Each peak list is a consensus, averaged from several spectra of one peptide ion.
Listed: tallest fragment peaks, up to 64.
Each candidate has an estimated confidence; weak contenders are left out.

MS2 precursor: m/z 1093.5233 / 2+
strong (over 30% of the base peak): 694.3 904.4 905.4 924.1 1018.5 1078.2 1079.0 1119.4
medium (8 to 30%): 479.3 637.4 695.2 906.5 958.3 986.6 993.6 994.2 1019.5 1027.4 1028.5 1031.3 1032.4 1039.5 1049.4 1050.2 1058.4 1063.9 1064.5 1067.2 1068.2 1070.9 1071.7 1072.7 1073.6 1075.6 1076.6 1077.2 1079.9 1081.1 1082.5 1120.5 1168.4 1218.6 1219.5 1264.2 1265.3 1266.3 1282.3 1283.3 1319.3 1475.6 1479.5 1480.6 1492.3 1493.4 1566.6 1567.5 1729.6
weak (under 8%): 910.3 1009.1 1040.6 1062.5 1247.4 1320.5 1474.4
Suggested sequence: SLAGQYSC(cam)TVTNPIGSASSSAK (confidence 99%)
Mods: carbamidomethylation on C8
Elemental formula: C90H148N26O35S
Theoretical neutral mass: 2185.0321 Da
Cleavages seen: 11 of 21
Labelled peaks:
- 479.3: y5+
- 637.4: y7+ +SA
- 694.3: y8+ +G
- 904.4: y10+ +PI
- 1018.5: y11+ +N
- 1119.4: y12+ +T
- 1218.6: y13+ +V
- 1479.5: y15+ +C(cam)T
- 1566.6: y16+ +S
- 1729.6: y17+ +Y
- 993.6: y20++ +AGQ
- 1067.2: b10+
- 1168.4: b11+ +T
- 1282.3: b12+ +N
- 1049.4: b10-H2O+
- 1265.3: b12-NH3+
- 1474.4: b14-H2O+
- 1475.6: b14-NH3+
- 1039.5: a10+
- 695.2: y8+ isotope
- 905.4: y10+ isotope
- 1019.5: y11+ isotope
- 1068.2: b10+ isotope
- 1120.5: y12+ isotope
- 1219.5: y13+ isotope
- 1266.3: b12-NH3+ isotope
- 1283.3: b12+ isotope
- 1480.6: y15+ isotope
- 1567.5: y16+ isotope

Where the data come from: The analysed material came from Rattus norvegicus. Fragment ions were generated by CID. Fragment tolerance: 0.5 m/z.